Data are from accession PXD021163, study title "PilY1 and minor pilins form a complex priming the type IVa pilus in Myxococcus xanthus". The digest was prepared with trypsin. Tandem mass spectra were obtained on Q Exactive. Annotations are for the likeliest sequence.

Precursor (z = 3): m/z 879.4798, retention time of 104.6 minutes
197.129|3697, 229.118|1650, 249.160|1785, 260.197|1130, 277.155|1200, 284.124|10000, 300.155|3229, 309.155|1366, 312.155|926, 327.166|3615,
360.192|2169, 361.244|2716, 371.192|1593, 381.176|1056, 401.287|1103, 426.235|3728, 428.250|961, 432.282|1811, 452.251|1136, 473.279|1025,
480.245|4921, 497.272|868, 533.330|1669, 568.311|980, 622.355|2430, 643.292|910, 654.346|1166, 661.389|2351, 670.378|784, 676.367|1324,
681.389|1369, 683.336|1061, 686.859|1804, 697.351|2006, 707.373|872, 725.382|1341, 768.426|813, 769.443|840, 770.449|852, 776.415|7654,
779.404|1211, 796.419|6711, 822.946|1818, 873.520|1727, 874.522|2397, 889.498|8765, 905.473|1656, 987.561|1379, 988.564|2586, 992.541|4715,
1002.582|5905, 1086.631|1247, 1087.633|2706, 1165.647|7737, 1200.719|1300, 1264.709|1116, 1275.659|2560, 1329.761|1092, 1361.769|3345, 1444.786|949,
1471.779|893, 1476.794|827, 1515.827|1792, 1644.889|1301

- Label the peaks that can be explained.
  260.20 = y2, 361.24 = y3, 432.28 = y4, 533.33 = y5, 661.39 = y6, 776.42 = y7, 889.50 = y8, 1002.58 = y9, 1165.65 = y10, 1264.71 = y11, 1361.77 = y12, 681.39 = y12++, 1476.79 = y13, 1644.89 = y15, 822.95 = y15++, 229.12 = b2, 300.16 = b3, 371.19 = b4, 697.35 = b7, 796.42 = b8, 992.54 = b10, 1275.66 = b13, 1471.78 = b15, 768.43 = a8, 197.13 = internal-VP, 249.16 = internal-YL-CO, 277.16 = internal-YL, 284.12 = internal-PAD, 309.16 = internal-PTQ-H2O, 312.16 = internal-DPV, 327.17 = internal-PTQ, 360.19 = internal-PVY, 381.18 = internal-PADP, 426.24 = internal-PTQV, 473.28 = internal-PVYL, 480.25 = internal-PVPAD, 622.36 = internal-PTQVPV

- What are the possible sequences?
  LN[Deamidated]AAPTQVPVPADPVYLLDQTATIK
Confidence: 98%

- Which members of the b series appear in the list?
  b2, b3, b4, b7, b8, b10, b13 and b15.

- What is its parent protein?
  Lipoprotein (MXAN_7039, Q1CWS1), residues 526 to 550.

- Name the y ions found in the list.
  y2, y3, y4, y5, y6, y7, y8, y9, y10, y11, y12, y13 and y15.